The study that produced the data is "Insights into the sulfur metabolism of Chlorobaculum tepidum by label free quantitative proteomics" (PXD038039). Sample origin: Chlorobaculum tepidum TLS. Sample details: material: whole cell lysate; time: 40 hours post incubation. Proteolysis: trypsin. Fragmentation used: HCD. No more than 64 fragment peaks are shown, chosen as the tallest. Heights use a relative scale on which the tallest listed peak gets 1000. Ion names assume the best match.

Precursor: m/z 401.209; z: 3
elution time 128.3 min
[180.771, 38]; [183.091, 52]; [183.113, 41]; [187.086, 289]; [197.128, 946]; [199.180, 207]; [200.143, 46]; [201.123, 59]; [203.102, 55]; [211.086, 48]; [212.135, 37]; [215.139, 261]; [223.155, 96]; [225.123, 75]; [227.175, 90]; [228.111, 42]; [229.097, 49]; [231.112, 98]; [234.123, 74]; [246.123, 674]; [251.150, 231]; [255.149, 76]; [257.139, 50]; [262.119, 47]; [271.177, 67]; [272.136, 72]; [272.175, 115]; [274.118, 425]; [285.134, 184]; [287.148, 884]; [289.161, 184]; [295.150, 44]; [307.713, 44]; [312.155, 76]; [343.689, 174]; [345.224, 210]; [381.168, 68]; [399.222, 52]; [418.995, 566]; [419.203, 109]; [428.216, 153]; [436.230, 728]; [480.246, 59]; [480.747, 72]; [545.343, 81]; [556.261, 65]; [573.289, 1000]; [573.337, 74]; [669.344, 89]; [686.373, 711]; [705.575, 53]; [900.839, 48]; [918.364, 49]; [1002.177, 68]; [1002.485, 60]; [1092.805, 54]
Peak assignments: 289.161 y2 +NR, 436.230 y3 +F, 573.289 y4 +H, 287.148 y4^2, 686.373 y5 +L, 343.689 y5^2, 480.246 y7^2 +SW, 272.136 y2-NH3, 419.203 y3-NH3, 556.261 y4-NH3, 669.344 y5-NH3, 428.216 y6-NH3^2, 225.123 b2-H2O, 312.155 b3-H2O, 215.139 a2, 183.113 int(LS-H2O), 201.123 int(LS), 223.155 int(LH-CO), 234.123 int(FN-CO), 246.123 int(SW-CO), 251.150 int(LH), 257.139 int(HF-CO), 262.119 int(FN), 274.118 int(SW), 285.134 int(HF)
Candidate: ELSWLHFNR
Estimated probability: 99%
Elemental formula: C56H80N16O14; Monoisotopic mass: 1200.6040 Da; Explained intensity: 63%; Cleavages seen: 5 of 8; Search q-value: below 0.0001; Protein: Polyphosphate kinase 1 (ppk1, P58991); Order not shown by the fragments: E1-L2, S3-W4, N8-R9